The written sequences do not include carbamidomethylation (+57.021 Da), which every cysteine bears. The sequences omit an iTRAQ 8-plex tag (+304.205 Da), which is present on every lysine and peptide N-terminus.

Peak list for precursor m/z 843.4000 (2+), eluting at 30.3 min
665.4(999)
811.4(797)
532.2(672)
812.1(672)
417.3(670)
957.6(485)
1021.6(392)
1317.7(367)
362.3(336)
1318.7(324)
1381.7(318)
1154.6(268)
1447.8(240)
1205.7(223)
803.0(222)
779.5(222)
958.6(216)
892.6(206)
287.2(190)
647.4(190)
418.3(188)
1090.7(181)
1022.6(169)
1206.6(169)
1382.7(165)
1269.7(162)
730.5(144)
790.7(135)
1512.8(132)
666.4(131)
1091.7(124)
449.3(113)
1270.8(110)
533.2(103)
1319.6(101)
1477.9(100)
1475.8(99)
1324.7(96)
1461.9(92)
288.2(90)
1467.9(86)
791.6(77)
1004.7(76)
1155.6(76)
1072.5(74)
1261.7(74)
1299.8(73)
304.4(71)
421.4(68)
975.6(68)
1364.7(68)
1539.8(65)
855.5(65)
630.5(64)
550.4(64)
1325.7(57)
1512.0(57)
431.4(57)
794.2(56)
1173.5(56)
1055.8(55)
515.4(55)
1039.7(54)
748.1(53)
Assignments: {"304.4": "y2", "417.3": "y3", "532.2": "y4", "1021.6": "y8", "1324.7": "y11", "362.3": "b1", "449.3": "b2", "550.4": "b3", "665.4": "b4", "779.5": "b5", "892.6": "b6", "1039.7": "b7", "1154.6": "b8", "1269.7": "b9", "1382.7": "b10", "287.2": "y2-NH3", "515.4": "y4-NH3", "630.5": "y5-NH3", "431.4": "b2-H2O", "1364.7": "b10-H2O", "421.4": "a2", "647.4": "y5 or b4-H2O", "418.3": "y3 isotope", "533.2": "y4 isotope", "666.4": "b4 isotope", "1155.6": "b8 isotope", "1270.8": "b9 isotope", "1325.7": "y11 isotope"}
Likeliest peptide: GSTDNLM[Oxidation]DDIER
Chance of being right: 0.99
Cleavages seen: 10 of 11 | Source protein: T-complex protein 1 subunit theta (Cct8, D4ACB8) | Residues: 379-390 | Residues whose order the peaks leave open: E11-R12

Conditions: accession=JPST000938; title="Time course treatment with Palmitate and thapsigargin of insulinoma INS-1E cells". Source species: Rattus rattus. Proteins digested, iTRAQ 8-plex labelled, pooled, fractionated by liquid chromatography (fractions each run separately), analysed by LC-MS/MS on LTQ Orbitrap Velos. The protease used was trypsin. The instrument was LTQ Orbitrap Velos, and the fragmentation method was CID. MS2 resolution: low (0.5 m/z tolerance).